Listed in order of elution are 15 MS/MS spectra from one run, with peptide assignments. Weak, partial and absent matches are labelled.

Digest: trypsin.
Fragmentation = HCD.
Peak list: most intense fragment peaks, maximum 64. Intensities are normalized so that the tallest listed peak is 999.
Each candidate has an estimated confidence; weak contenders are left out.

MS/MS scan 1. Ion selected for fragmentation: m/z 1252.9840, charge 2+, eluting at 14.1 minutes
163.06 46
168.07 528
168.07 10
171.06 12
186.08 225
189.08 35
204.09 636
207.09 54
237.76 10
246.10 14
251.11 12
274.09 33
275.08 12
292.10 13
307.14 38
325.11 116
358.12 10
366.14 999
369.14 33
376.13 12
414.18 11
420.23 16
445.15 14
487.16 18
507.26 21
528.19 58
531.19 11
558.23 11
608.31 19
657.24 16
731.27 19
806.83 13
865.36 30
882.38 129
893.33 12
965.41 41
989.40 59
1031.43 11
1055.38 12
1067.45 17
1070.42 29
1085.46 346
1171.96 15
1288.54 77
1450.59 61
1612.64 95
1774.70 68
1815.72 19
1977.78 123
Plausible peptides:
1. C(+57.02)NTSLC(+57.02)K, glycosylated (about 1623 Da of glycan, composition uncertain) [90%]
Fragment assignments:
- y2, 307.14
- y3, 420.23
- y4, 507.26
- y5, 608.31
- b2, 275.08
- b3, 376.13
- b3-H2O, 358.12
- b4-H2O, 445.15
- b5-H2O, 558.23
- ox HexNAc-2H2O, 168.07
- ox HexNAc-H2O, 186.08
- ox HexNAc, 204.09
- ox HexHexNAc, 366.14
- ox Hex2HexNAc, 528.19
- Y4 2+, 806.83
- Y0, 882.38
- Y1, 1085.46
- Y2, 1288.54
- Y3, 1450.59
- Y4, 1612.64
- Y5, 1774.70

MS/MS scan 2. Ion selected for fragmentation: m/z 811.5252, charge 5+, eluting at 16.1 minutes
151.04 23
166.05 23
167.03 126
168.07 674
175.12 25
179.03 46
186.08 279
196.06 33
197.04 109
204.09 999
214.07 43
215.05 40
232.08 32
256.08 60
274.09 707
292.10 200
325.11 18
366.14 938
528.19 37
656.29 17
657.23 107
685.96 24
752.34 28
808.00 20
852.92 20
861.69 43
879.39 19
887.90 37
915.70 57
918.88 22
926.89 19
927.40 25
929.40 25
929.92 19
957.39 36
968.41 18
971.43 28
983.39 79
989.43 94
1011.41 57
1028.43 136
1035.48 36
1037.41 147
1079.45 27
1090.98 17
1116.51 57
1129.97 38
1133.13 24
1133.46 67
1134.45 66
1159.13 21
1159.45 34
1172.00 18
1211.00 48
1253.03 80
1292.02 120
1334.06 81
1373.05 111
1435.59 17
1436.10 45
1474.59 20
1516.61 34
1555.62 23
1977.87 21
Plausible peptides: none found

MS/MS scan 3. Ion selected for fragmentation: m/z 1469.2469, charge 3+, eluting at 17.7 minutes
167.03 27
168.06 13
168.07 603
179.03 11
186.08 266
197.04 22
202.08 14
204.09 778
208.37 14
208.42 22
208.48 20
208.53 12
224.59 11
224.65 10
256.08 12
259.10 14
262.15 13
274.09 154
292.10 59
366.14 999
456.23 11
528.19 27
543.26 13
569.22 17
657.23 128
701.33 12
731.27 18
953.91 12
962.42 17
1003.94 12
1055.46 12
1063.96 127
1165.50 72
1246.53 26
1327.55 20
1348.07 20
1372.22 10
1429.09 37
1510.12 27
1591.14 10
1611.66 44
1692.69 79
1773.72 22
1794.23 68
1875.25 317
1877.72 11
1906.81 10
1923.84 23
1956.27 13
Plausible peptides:
1. NSGLYTC(+57.02)QAN(+2481.89)NSASGHSR [90%]
Molecular formula: C170H273N35O98S | Monoisotopic mass: 4404.7175 Da | Mass error: +0.3 ppm
Fragment assignments:
- y2, 262.15
- y4, 456.23
- y5, 543.26
- y7, 701.33
- b2, 202.08
- b3, 259.10
- ox HexNAc-2H2O, 168.07
- ox HexNAc-H2O, 186.08
- ox HexNAc, 204.09
- ox NeuAc-H2O, 274.09
- ox NeuAc, 292.10
- ox HexHexNAc, 366.14
- ox Hex2HexNAc, 528.19
- ox HexHexNAcNeuAc, 657.23
- Y0 2+, 962.42
- Y1 2+, 1063.96
- Y2 2+, 1165.50
- Y3 2+, 1246.53
- Y4 2+, 1327.55
- Y0, 1923.84

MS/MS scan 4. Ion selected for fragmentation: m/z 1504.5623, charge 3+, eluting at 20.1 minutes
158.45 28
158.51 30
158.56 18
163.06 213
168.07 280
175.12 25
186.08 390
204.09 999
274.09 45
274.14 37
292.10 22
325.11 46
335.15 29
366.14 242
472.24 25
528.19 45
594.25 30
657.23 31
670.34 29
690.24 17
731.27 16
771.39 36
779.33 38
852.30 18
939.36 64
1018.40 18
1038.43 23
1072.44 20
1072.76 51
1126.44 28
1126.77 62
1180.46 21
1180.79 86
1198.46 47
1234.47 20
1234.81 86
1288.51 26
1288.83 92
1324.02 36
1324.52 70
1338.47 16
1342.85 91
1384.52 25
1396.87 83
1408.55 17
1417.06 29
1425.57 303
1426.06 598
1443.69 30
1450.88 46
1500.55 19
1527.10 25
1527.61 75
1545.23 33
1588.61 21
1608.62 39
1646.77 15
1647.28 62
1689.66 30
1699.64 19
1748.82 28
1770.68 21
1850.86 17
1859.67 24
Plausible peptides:
1. KENSSEIC(+57.02)SNNGEC(+57.02)VC(+57.02)GQC(+57.02)VC(+57.02)R with an N-glycan of about 1865 Da, composition not settled [90%]
Fragment assignments:
- y1, 175.12
- y2, 335.15
- y4, 594.25
- y6, 779.33
- y7, 939.36
- y8, 1038.43
- y9, 1198.46
- y11, 1384.52
- y14, 1699.64
- y15, 1859.67
- ox HexNAc-2H2O, 168.07
- ox HexNAc-H2O, 186.08
- ox HexNAc, 204.09
- ox HexHexNAc, 366.14
- ox Hex2HexNAc, 528.19
- Y4 3+, 1126.44
- Y5 3+, 1180.46
- Y0 2+, 1324.02
- Y1 2+, 1425.57
- Y2 2+, 1527.10
- Y4 3+ isotope, 1126.77
- Y0 2+ isotope, 1324.52
- Y1 2+ isotope, 1426.06
- Y2 2+ isotope, 1527.61

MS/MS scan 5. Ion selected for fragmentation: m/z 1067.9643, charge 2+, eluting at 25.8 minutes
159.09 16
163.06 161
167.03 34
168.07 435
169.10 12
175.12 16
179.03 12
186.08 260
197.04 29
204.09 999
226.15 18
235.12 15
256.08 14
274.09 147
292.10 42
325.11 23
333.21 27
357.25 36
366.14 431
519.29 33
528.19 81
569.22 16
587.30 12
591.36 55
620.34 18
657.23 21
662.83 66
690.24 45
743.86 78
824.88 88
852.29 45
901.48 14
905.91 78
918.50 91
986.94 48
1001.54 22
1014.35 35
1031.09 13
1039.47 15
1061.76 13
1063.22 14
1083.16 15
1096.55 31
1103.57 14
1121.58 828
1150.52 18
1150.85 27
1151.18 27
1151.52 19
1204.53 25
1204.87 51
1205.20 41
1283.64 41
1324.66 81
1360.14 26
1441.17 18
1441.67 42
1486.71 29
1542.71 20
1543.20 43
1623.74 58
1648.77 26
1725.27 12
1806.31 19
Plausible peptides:
1. ANLTWSVK plus an N-glycan near 1216 Da; its composition is open [90%]
Fragment assignments:
- y3, 333.21
- y4, 519.29
- y5, 620.34
- ox HexNAc-2H2O, 168.07
- ox HexNAc-H2O, 186.08
- ox HexNAc, 204.09
- ox HexHexNAc, 366.14
- ox Hex2HexNAc, 528.19
- Y2 2+, 662.83
- Y3 2+, 743.86
- Y4 2+, 824.88
- Y5 2+, 905.91
- Y0, 918.50
- Y1, 1121.58
- Y2, 1324.66
- Y3, 1486.71
- Y4, 1648.77
- immonium W, 159.09

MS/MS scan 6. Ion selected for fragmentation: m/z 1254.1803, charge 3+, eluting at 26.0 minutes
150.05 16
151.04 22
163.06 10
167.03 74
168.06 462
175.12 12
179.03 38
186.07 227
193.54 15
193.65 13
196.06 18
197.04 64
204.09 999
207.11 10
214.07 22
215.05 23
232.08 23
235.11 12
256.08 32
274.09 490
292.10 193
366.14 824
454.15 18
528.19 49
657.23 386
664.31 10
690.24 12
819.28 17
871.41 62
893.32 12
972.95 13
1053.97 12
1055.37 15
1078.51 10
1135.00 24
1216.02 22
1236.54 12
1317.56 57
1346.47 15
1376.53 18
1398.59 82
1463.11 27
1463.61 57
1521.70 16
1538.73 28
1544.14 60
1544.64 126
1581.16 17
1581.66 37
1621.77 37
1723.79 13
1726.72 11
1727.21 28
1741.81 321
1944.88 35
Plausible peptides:
1. AYVC(+57.02)GIQNSVSANR carrying about 2222 Da of N-glycan of unsettled composition [90%]
Fragment assignments:
- y1, 175.12
- b2, 235.11
- b6, 664.31
- a2, 207.11
- ox HexNAc-2H2O, 168.06
- ox HexNAc-H2O, 186.07
- ox HexNAc, 204.09
- ox NeuAc-H2O, 274.09
- ox NeuAc, 292.10
- ox HexHexNAc, 366.14
- ox Hex2HexNAc, 528.19
- ox HexHexNAcNeuAc, 657.23
- Y1 2+, 871.41
- Y2 2+, 972.95
- Y3 2+, 1053.97
- Y4 2+, 1135.00
- Y5 2+, 1216.02
- Y0, 1538.73
- Y1, 1741.81
- Y2, 1944.88

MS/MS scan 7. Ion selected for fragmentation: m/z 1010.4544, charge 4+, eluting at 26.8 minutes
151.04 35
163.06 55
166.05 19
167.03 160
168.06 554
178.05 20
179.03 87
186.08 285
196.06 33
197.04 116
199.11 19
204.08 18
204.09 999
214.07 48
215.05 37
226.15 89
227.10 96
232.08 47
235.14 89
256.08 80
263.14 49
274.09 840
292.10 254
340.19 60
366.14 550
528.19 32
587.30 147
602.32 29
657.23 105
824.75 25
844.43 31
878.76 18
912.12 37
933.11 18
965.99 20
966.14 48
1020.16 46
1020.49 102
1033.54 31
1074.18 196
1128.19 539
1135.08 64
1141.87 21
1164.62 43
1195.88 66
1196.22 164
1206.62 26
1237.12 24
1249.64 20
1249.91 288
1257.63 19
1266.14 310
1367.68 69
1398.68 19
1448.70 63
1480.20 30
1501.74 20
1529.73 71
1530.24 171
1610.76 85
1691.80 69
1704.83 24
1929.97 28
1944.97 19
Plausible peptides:
1. VYPELPKPSISSN(+1710.60)NSKPVEDK [90%]
Molecular formula: C168H272N30O83 | Monoisotopic mass: 4037.7985 Da | Mass error: -2.5 ppm
Fragment assignments:
- y5, 587.30
- y14, 1501.74
- y19 2+, 1033.54
- b2, 263.14
- b5, 602.32
- a2, 235.14
- ox HexNAc-2H2O, 168.06
- ox HexNAc-H2O, 186.08
- ox HexNAc, 204.09
- ox NeuAc-H2O, 274.09
- ox NeuAc, 292.10
- ox HexHexNAc, 366.14
- ox Hex2HexNAc, 528.19
- ox HexHexNAcNeuAc, 657.23
- Y1 3+, 844.43
- Y2 3+, 912.12
- Y3 3+, 966.14
- Y4 3+, 1020.16
- Y5 3+, 1074.18
- Y1 2+, 1266.14
- Y2 2+, 1367.68
- Y3 2+, 1448.70
- Y4 2+, 1529.73
- Y5 2+, 1610.76
- int PE-CO, 199.11
- int PK, 226.15
- int PE, 227.10
- int PEL, 340.19
- Y4 3+ isotope, 1020.49
- Y4 2+ isotope, 1530.24

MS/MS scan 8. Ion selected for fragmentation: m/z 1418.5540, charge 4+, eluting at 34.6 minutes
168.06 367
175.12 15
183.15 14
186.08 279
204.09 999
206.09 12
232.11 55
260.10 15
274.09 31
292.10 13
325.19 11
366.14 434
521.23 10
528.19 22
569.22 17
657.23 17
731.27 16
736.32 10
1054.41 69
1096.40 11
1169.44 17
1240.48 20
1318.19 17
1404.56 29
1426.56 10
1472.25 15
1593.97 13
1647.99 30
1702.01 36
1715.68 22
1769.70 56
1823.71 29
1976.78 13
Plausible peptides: none found

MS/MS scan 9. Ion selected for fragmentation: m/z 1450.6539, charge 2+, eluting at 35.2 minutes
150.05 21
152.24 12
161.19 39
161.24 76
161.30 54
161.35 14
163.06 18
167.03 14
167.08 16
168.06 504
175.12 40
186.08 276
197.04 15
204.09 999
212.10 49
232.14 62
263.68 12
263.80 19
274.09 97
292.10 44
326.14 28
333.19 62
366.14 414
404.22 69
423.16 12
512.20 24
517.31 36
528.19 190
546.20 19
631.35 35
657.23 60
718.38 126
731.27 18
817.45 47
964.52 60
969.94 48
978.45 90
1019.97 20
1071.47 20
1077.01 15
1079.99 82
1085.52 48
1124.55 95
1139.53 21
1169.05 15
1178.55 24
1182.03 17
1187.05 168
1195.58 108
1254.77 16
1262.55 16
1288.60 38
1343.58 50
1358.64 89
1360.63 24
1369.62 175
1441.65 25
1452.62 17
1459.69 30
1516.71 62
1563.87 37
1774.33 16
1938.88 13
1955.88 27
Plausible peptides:
1. ITPNNNGTYAC(+57.02)FVSNLATGR, glycosylated (about 730 Da of glycan, composition uncertain) [90%]
Fragment assignments:
- y1, 175.12
- y2, 232.14
- y3, 333.19
- y4, 404.22
- y5, 517.31
- y6, 631.35
- y7, 718.38
- y8, 817.45
- y9, 964.52
- y10, 1124.55
- y11, 1195.58
- y12, 1358.64
- y13, 1459.69
- y14, 1516.71
- y18, 1955.88
- y18 2+, 978.45
- b18, 1938.88
- y11-NH3, 1178.55
- y18-NH3 2+, 969.94
- y19-H2O 2+, 1019.97
- ox HexNAc-2H2O, 168.06
- ox HexNAc-H2O, 186.08
- ox HexNAc, 204.09
- ox HexHexNAc, 366.14
- ox Hex2HexNAc, 528.19
- Y0 2+, 1085.52
- Y1 2+, 1187.05
- Y2 2+, 1288.60
- Y3 2+, 1369.62
- int PN, 212.10
- int PNN, 326.14

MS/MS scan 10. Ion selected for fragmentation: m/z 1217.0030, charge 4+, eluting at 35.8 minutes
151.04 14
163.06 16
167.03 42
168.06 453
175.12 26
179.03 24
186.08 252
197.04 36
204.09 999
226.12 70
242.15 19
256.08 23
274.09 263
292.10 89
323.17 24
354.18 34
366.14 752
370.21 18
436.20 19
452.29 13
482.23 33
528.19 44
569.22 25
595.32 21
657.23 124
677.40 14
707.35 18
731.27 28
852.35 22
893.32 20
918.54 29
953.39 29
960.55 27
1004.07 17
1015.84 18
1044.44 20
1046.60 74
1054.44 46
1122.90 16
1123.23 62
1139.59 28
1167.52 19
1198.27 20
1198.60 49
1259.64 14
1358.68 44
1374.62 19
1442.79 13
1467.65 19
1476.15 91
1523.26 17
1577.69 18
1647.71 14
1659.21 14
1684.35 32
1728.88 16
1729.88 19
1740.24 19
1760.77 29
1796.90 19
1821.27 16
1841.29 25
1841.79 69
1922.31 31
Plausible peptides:
1. DVGSC(+57.02)PNSQVFLYN(+2116.76)LTTC(+57.02)QQTC(+57.02)R [90%]
Molecular formula: C194H310N40O98S3 | Monoisotopic mass: 4863.9666 Da | Mass error: +3.4 ppm
Fragment assignments:
- y1, 175.12
- y3, 436.20
- y6, 852.35
- y7, 953.39
- y8, 1054.44
- y9, 1167.52
- b10, 1044.44
- b13, 1467.65
- ox HexNAc-2H2O, 168.06
- ox HexNAc-H2O, 186.08
- ox HexNAc, 204.09
- ox NeuAc-H2O, 274.09
- ox NeuAc, 292.10
- ox HexHexNAc, 366.14
- ox Hex2HexNAc, 528.19
- ox HexHexNAcNeuAc, 657.23
- Y0 2+, 1374.62
- Y1 2+, 1476.15
- Y2 2+, 1577.69

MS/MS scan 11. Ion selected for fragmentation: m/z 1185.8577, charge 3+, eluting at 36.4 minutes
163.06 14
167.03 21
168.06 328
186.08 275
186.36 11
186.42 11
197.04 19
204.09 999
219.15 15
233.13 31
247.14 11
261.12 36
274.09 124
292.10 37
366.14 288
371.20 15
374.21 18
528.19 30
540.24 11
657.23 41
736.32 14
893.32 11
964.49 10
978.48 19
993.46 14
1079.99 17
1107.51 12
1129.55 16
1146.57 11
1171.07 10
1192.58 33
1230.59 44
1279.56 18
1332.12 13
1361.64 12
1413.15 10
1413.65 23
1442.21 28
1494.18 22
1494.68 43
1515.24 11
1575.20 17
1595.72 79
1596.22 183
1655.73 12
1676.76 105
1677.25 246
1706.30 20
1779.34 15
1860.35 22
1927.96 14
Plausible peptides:
1. VFPYISVMVNNGSLSYDHSK carrying about 1298 Da of N-glycan of unsettled composition [90%]
Fragment assignments:
- y3, 371.20
- y6, 736.32
- y9, 993.46
- y10, 1107.51
- b2, 247.14
- a2, 219.15
- ox HexNAc-2H2O, 168.06
- ox HexNAc-H2O, 186.08
- ox HexNAc, 204.09
- ox HexHexNAc, 366.14
- ox Hex2HexNAc, 528.19
- Y1 2+, 1230.59
- Y2 2+, 1332.12
- Y3 2+, 1413.15
- Y4 2+, 1494.18
- Y5 2+, 1575.20
- int PY-CO, 233.13
- int PY, 261.12
- int PYI, 374.21
- Y3 2+ isotope, 1413.65
- Y4 2+ isotope, 1494.68

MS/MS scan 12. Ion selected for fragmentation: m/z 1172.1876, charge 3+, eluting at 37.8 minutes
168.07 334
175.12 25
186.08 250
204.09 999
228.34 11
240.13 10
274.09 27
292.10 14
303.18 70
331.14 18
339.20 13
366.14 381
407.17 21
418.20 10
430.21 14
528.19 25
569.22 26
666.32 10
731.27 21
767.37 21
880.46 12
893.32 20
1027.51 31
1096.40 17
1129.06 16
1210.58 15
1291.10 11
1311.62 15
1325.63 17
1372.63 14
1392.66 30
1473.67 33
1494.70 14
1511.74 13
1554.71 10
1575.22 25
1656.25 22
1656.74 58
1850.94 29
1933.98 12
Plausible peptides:
1. GLC(+57.02)VLSVGANLTTFDGAR with an N-glycan of about 1664 Da, composition not settled [90%]
Fragment assignments:
- y1, 175.12
- y3, 303.18
- y4, 418.20
- y6, 666.32
- y7, 767.37
- y8, 880.46
- b3, 331.14
- b4, 430.21
- ox HexNAc-2H2O, 168.07
- ox HexNAc-H2O, 186.08
- ox HexNAc, 204.09
- ox HexHexNAc, 366.14
- ox Hex2HexNAc, 528.19
- Y1 2+, 1027.51
- Y2 2+, 1129.06
- Y4 2+, 1291.10
- Y0, 1850.94

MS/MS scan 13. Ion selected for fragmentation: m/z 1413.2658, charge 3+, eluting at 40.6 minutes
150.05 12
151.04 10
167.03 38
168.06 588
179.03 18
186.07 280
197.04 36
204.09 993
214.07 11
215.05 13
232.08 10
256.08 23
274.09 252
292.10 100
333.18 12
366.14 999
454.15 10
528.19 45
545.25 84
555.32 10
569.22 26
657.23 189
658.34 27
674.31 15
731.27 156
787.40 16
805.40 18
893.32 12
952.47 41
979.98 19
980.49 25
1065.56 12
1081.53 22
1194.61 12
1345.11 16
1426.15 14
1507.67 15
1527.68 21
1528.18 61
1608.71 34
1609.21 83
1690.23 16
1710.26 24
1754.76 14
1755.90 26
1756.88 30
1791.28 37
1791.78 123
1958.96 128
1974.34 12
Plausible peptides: none found

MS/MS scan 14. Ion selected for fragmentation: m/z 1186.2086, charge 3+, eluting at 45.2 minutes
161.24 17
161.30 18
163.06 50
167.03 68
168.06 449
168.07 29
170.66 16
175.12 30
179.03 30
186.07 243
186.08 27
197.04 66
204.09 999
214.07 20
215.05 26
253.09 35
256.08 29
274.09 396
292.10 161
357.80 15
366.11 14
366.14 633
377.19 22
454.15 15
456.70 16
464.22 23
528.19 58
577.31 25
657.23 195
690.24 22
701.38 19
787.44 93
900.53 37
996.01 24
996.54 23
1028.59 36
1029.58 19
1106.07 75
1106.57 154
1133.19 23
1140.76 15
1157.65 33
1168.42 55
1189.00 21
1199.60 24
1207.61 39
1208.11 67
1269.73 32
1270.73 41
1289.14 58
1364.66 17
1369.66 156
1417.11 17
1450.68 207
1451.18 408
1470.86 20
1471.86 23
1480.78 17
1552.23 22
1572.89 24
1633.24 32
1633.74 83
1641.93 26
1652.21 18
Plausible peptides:
1. DHN(+1548.54)ATSILQQLPLLSAMR [90%]
Molecular formula: C145H242N30O70S | Monoisotopic mass: 3555.6020 Da | Mass error: +0.6 ppm
Fragment assignments:
- y1, 175.12
- y3, 377.19
- y4, 464.22
- y5, 577.31
- y7, 787.44
- y8, 900.53
- y9, 1028.59
- y11, 1269.73
- y15, 1641.93
- b2, 253.09
- ox HexNAc-2H2O, 168.06
- ox HexNAc-H2O, 186.07
- ox HexNAc, 204.09
- ox NeuAc-H2O, 274.09
- ox NeuAc, 292.10
- ox HexHexNAc, 366.14
- ox Hex2HexNAc, 528.19
- ox HexHexNAcNeuAc, 657.23
- Y1 2+, 1106.07
- Y2 2+, 1207.61
- Y4 2+, 1369.66
- Y5 2+, 1450.68
- int NA, 186.08
- Y1 2+ isotope, 1106.57
- Y2 2+ isotope, 1208.11
- y11 isotope, 1270.73
- Y5 2+ isotope, 1451.18

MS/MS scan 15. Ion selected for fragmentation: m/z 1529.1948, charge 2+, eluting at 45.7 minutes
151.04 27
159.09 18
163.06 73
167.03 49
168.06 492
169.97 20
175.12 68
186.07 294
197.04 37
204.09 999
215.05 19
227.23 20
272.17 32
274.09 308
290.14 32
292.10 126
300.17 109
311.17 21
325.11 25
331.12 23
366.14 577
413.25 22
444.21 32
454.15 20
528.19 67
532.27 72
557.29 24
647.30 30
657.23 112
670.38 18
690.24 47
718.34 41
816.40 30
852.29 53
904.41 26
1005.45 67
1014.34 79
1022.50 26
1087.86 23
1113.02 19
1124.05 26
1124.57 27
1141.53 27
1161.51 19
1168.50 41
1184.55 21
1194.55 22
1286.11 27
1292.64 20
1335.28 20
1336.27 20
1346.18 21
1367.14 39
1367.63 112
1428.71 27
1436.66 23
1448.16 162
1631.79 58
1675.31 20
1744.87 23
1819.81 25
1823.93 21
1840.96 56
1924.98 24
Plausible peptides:
1. LWLPVNLTWADLEDR, glycosylated (about 1216 Da of glycan, composition uncertain) [90%]
Fragment assignments:
- y1, 175.12
- y2, 290.14
- y4, 532.27
- y5, 647.30
- y6, 718.34
- y7, 904.41
- y8, 1005.45
- y12, 1428.71
- b2, 300.17
- b3, 413.25
- a2, 272.17
- ox HexNAc-2H2O, 168.06
- ox HexNAc-H2O, 186.07
- ox HexNAc, 204.09
- ox HexHexNAc, 366.14
- ox Hex2HexNAc, 528.19
- Y2 2+, 1124.05
- Y4 2+, 1286.11
- Y5 2+, 1367.14
- Y0, 1840.96
- int PVN, 311.17
- immonium W, 159.09
- Y5 2+ isotope, 1367.63